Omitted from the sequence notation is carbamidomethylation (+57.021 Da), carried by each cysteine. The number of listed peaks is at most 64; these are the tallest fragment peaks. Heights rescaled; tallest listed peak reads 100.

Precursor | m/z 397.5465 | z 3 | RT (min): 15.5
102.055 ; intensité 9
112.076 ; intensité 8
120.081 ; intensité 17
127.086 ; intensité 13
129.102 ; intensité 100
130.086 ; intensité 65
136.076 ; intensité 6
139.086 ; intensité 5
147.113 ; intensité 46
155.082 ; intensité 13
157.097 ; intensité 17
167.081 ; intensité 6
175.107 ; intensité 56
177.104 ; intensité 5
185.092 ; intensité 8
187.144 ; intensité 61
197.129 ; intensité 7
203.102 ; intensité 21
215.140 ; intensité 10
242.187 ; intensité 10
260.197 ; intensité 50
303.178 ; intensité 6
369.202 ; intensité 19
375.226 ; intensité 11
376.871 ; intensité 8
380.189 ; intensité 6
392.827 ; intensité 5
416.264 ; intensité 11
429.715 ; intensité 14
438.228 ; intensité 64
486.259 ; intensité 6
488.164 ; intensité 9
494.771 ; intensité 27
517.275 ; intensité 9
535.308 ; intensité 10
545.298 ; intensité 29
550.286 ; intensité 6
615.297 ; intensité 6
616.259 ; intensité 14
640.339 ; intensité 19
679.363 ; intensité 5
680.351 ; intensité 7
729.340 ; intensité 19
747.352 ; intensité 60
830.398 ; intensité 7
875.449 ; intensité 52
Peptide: TTIKDQEDLK (prob. 0.99)
Mods: none
Elemental formula: C50H87N13O20
Intensity explained: 77%
Bonds covered: 7 of 9
Observed mass: 1189.618 Da
Assigned peaks: {"102.06": "imm(E)", "129.10": "y1-18", "130.09": "y1-17", "147.11": "y1", "175.11": "a2", "185.09": "b2-18", "187.14": "TI-28 internal", "197.13": "TI-18 internal", "203.10": "b2", "215.14": "TI internal", "242.19": "y2-18", "260.20": "y2", "375.23": "y3", "429.72": "y7-17(2+)", "438.23": "y7(2+)", "486.26": "y4-18", "488.16": "DQED internal", "494.77": "y8(2+)", "545.30": "y9(2+)", "615.30": "y5-17", "729.34": "y6-18", "747.35": "y6", "875.45": "y7"}

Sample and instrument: In terms of species, the sample is from Homo sapiens. Digestion protease: trypsin. Peptide fragmentation: HCD.